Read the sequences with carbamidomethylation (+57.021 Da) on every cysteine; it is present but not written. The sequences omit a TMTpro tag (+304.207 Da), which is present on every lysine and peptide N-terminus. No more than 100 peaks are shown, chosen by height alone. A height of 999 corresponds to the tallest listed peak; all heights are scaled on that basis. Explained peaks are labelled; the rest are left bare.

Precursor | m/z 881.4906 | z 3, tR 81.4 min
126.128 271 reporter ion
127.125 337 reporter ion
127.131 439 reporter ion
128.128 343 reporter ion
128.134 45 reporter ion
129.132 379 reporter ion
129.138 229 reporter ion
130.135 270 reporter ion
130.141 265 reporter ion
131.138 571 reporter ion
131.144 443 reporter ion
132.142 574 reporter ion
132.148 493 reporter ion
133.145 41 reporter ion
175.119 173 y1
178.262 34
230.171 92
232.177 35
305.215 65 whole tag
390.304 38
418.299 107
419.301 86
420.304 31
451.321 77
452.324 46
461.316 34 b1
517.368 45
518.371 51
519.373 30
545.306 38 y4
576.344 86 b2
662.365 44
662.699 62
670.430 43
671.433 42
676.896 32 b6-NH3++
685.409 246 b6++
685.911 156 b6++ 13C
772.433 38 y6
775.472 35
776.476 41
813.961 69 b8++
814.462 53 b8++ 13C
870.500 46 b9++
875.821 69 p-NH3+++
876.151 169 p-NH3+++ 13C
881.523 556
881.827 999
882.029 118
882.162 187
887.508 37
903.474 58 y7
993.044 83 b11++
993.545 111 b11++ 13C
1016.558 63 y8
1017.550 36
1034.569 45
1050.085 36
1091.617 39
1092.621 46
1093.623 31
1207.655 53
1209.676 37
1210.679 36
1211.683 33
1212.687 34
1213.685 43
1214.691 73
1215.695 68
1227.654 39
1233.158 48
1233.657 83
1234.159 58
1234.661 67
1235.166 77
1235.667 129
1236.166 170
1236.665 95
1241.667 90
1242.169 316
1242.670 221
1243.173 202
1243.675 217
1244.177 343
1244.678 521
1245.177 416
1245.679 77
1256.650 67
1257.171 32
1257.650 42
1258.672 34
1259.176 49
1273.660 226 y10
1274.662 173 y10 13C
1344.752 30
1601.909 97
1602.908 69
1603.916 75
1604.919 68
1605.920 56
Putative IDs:
1. RDFKVDQEIMNIIQER, 99%
Chemical formula: C103[13C]14H194N28[15N]4O34S | Calculated mass: 2641.4507 Da | Intensity explained: 48% | Backbone bonds with an ion: 9 of 15 | Taxon: Mus musculus | Measured neutral mass: 2641.450 Da | Order not fixed by the main ion series: F3-D6, Q7-E8, I13-E15

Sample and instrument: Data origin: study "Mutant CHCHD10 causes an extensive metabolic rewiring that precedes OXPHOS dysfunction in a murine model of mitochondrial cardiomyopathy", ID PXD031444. Organism: Mus musculus. Conditions of this sample: material: heart. Digestion enzyme: trypsin. Setup: Orbitrap Fusion Lumos, HCD.